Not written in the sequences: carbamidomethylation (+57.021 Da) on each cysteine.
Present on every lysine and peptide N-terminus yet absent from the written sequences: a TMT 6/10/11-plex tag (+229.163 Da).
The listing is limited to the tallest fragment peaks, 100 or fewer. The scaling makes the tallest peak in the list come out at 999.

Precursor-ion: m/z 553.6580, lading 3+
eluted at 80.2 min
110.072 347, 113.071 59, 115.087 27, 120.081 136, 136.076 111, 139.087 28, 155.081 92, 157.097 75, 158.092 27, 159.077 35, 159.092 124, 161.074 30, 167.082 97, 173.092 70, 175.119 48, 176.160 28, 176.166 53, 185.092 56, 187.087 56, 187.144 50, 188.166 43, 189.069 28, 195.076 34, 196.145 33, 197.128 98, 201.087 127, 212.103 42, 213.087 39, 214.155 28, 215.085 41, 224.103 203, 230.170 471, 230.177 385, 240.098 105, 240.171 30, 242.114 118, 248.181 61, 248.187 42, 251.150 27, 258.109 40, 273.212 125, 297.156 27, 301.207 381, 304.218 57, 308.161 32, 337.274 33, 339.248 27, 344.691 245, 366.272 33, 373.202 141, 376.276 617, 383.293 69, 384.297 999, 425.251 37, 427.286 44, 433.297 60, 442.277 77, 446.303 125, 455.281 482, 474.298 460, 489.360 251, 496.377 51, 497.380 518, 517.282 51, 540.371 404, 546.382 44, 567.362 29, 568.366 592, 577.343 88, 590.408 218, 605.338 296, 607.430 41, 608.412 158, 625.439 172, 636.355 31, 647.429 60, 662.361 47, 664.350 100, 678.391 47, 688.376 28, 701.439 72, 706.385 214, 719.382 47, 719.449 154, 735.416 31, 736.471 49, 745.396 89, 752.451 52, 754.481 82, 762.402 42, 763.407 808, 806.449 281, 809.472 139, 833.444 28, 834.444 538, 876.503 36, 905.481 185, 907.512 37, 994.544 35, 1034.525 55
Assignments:
y1 +K: 376.276
y2 +L: 489.360
y3 +T: 590.408
y4 +E: 719.449
y6 +GM: 907.512
y7 +S: 994.544
b1 +A: 301.207
b3 +PG: 455.281
b4 +I: 568.366
b6 +PS: 752.451
b7 +G: 809.472
y4-H2O: 701.439
a1: 273.212
a3: 427.286
a4: 540.371
internal-PSG-H2O: 224.103
internal-PSG: 242.114
whole tag: 230.170
Match: APGIPSGMETLK [confident]
PTMs: only the fixed ones | Chemical formula: C68[13C]8H129N15[15N]2O21S | Precursor mass error: +2.6 ppm | Cleavages seen: 10 of 11 | Taxon: Homo sapiens | Order not shown by the fragments: P2-G3

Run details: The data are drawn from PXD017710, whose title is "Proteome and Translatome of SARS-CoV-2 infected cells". The sample was prepared from Homo sapiens. The digest was prepared with trypsin. Which instrument and fragmentation? Q Exactive HF and HCD.